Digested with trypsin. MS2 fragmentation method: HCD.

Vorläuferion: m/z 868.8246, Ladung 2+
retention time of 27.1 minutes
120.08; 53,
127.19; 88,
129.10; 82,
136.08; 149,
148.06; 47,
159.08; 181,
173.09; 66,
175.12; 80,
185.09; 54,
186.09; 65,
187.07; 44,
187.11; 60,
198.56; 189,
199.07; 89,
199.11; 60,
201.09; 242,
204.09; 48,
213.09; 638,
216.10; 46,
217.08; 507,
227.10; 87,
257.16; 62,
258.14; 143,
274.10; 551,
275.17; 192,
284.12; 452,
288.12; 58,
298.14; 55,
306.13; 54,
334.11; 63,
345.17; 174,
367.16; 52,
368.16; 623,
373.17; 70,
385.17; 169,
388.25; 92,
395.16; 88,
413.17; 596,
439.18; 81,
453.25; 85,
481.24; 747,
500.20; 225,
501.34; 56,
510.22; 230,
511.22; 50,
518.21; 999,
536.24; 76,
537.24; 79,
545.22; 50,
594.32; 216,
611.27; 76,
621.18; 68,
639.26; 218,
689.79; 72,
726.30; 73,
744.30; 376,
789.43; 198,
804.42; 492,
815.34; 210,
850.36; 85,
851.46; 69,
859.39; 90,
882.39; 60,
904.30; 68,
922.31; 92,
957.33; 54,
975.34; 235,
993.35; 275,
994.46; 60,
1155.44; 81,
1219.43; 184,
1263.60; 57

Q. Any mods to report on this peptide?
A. Yes, the peptide is modified: deamidation on N7 and oxidation on M9.

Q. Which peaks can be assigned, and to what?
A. 159.08 (b2+); 217.08 (y2-H2O+); 274.10 (b3+); 284.12 (internal-PDA); 288.12 (y3-H2O+); 298.14 (internal-APE); 306.13 (y3+); 334.11 (internal-DM[Oxidation]A); 345.17 (a4+); 373.17 (b4+); 413.17 (internal-EPDA); 439.18 (internal-PEPD); 500.20 (y5-H2O+); 510.22 (internal-PEPDA); 518.21 (y5+); 545.22 (b6+); 639.26 (internal-PEPDAE); 744.30 (y7+); 815.34 (y8+); 904.30 (b9-H2O+); 922.31 (b9+); 975.34 (b10-H2O+); 993.35 (b10+); 1155.44 (b12-CH4SO+)

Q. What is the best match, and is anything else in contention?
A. SADVGDN[Deamidated]DM[Oxidation]APEPDAES
Match confidence: 0.98
Not ruled out: none close

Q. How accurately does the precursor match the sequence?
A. With a calculated m/z of 868.8256, the error comes to -1.2 ppm.